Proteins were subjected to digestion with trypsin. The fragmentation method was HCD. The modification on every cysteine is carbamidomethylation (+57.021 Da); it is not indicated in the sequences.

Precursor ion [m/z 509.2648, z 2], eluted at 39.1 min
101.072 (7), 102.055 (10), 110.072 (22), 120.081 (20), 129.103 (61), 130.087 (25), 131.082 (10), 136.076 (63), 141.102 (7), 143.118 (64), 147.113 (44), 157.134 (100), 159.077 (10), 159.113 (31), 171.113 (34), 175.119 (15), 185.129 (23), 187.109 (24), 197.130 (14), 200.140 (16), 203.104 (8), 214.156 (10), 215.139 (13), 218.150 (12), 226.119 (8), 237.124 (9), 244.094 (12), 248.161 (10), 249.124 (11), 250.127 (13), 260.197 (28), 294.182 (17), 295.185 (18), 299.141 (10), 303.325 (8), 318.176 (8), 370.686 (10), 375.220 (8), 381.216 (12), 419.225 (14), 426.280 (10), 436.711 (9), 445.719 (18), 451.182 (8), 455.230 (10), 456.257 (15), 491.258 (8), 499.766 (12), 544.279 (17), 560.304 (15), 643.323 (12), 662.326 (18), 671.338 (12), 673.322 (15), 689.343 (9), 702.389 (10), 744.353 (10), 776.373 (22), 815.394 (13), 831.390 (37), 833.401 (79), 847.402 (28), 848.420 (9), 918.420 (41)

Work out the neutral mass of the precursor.
The value is 1016.515 Da, the product of (m/z − 1.00728) and 2.

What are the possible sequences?
ALGSEGQDIK
Posterior probability: 0.99

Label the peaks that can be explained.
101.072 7 imm. Q
102.055 10 imm. E
110.072 22 ?
120.081 20 ?
129.103 61 y1-H2O
130.087 25 y1-NH3
131.082 10 ?
136.076 63 ?
141.102 7 ?
143.118 64 ?
147.113 44 y1
157.134 100 a2
159.077 10 ?
159.113 31 ?
171.113 34 ?
175.119 15 ?
185.129 23 b2
187.109 24 ?
197.130 14 ?
200.140 16 ?
203.104 8 ?
214.156 10 a3
215.139 13 ?
218.150 12 ?
226.119 8 ?
237.124 9 ?
244.094 12 ?
248.161 10 ?
249.124 11 ?
250.127 13 ?
260.197 28 y2
294.182 17 ?
295.185 18 ?
299.141 10 ?
303.325 8 ?
318.176 8 ?
370.686 10 ?
375.220 8 y3
381.216 12 ?
419.225 14 ?
426.280 10 ?
436.711 9 ?
445.719 18 ?
451.182 8 ?
455.230 10 ?
456.257 15 ?
491.258 8 ?
499.766 12 ?
544.279 17 ?
560.304 15 y5
643.323 12 ?
662.326 18 ?
671.338 12 y6-H2O
673.322 15 ?
689.343 9 y6
702.389 10 ?
744.353 10 ?
776.373 22 y7
815.394 13 y8-H2O
831.390 37 ?
833.401 79 y8
847.402 28 ?
848.420 9 ?
918.420 41 ?
Further peaks fit a co-eluting peptide: VSSAEYYAK/2 at m/z 509.25, with 187.109 b2, 218.150 y2, 381.216 y3, 544.279 y4, 673.322 y5, 744.353 y6, 831.390 y7, 918.420 y8